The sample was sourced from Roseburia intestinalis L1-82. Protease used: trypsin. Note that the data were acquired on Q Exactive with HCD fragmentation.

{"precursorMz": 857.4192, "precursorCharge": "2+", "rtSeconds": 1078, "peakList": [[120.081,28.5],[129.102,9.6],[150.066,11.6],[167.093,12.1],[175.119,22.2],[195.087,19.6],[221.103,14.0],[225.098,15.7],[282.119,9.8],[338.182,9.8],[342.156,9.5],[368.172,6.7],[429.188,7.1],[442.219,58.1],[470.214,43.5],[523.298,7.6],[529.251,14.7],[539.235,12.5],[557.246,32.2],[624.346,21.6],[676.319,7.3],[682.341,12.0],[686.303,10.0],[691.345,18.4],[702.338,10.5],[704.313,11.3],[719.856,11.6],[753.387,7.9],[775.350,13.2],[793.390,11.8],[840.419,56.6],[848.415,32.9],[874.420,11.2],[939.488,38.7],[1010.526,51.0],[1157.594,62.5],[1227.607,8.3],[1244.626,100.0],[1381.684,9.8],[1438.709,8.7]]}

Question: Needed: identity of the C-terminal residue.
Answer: R = arginine.

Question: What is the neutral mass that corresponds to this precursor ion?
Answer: M = (m/z − 1.00728) × 2 = 1712.824 Da.

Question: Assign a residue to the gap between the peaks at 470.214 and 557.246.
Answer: The step is 87.032; serine (S) has residue mass 87.032 and matches it.

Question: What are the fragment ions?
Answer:
  120.081 immonium F
  167.093 int GH-CO
  175.119 y1
  195.087 int GH
  225.098 int HS
  282.119 int GHS
  338.182 y2
  342.156 int FGH
  429.188 int FGHS
  442.219 a5
  470.214 b5
  523.298 y4
  529.251 a6
  539.235 b6-H2O
  557.246 b6
  624.346 y5
  676.319 a7
  682.341 y12-H2O++
  686.303 b7-H2O
  691.345 y12++
  704.313 b7
  719.856 y13++
  753.387 y6
  775.350 b8
  793.390 y14++
  840.419 y7
  848.415 parent-H2O++
  874.420 b9
  939.488 y8
  1010.526 y9
  1157.594 y10
  1227.607 y11-NH3
  1244.626 y11
  1381.684 y12
  1438.709 y13

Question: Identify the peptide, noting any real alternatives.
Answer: {"GAFGHSFAVSETGKYR": "high, 99%"}

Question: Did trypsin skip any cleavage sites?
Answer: Uncut after K14; total 1.

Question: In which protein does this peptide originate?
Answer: Peptidase, M56 family (RIL182_03227, C7G782), residues 435 to 450.

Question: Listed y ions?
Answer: y1, y2, y4, y5, y6, y7, y8, y9, y10, y11, y12, y13 and y14.